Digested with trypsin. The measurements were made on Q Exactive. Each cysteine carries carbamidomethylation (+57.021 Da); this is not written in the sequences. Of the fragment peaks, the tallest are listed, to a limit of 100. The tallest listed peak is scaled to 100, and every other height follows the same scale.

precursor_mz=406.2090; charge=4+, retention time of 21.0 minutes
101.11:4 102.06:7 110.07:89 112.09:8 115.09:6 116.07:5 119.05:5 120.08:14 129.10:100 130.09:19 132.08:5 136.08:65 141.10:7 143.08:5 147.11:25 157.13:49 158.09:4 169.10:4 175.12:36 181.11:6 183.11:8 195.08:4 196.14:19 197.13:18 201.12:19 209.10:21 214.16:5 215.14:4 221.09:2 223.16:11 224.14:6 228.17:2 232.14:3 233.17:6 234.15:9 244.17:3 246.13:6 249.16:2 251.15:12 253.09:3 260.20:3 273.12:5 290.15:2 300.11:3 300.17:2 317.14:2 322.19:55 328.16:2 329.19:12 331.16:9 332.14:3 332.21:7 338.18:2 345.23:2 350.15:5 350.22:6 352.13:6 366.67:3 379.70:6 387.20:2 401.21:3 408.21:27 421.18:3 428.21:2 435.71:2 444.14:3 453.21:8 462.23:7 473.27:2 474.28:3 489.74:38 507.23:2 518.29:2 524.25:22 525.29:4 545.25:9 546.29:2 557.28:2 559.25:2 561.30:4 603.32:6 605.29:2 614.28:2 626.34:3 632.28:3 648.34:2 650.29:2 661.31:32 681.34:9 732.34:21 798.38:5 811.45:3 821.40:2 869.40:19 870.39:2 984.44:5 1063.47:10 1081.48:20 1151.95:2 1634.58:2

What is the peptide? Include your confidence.
AIEVKPDHAHAYDR (confident)

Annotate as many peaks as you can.
110.07 H immonium, 136.08 Y immonium, 157.13 a2, 175.12 y1, 661.31 y5, 524.25 y4, 732.34 y6, 1081.48 y9, 869.40 y7, 1063.47 y9-H2O, 331.16 y5 2+, 453.21 y3, 112.09 R-NH3 immonium, 102.06 E immonium, 350.15 int(PDH), 273.12 y2-NH3, 984.44 y8, 158.09 y1-NH3, 101.11 K immonium, 421.18 int(PDHA), 366.67 y6 2+, 605.29 y10 2+, 290.15 y2

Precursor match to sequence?
The theoretical m/z is 406.2075, which gives an error of +3.7 ppm.